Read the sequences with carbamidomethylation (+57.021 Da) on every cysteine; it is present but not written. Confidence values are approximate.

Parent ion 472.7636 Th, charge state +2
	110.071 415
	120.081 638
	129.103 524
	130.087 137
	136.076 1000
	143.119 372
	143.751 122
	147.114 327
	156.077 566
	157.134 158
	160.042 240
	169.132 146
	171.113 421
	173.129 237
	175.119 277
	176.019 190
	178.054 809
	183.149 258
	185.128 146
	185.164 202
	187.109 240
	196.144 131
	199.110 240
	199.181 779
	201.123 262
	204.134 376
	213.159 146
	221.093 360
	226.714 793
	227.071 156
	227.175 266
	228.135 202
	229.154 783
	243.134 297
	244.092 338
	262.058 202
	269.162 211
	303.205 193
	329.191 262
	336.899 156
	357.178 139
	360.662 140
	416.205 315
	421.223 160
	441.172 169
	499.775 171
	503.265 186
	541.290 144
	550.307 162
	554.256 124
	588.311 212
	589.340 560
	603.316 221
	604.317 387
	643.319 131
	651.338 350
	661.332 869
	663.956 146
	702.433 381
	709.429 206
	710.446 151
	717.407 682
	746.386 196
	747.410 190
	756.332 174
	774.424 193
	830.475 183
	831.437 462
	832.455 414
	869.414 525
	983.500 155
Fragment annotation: imm H 110.071 | imm Y 136.076 | a2 143.119 | y1 156.077 | b2 171.113 | internal-GLG 228.135 | y2 269.162 | y4 503.265 | y5 604.317 | y6-H2O 643.319 | y6 661.332 | y7 774.424 | y8 831.437
Top candidate: LGLGTAYIH
Conf.: confident, 99%
Other candidates: none
Chemical formula: C44H69N11O12
Calculated monoisotopic mass: 943.5127 Da
Precursor mass error: -0.1 ppm
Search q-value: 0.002
Neutral mass: 943.513 Da
Peptide ends: one end was not made by the enzyme

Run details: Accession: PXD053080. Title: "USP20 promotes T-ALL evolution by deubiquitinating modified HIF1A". The sample is from Homo sapiens. Sample details: material: cell lysate immunoprecipitate; genotype: USP20-Flag overexpression; treatment: anti-Flag (USP20-Flag) pull-down. Proteolysis: trypsin. The data come from Orbitrap Exploris 480. Fragment peaks have been charge-reduced to 1+ wherever their charge could be determined.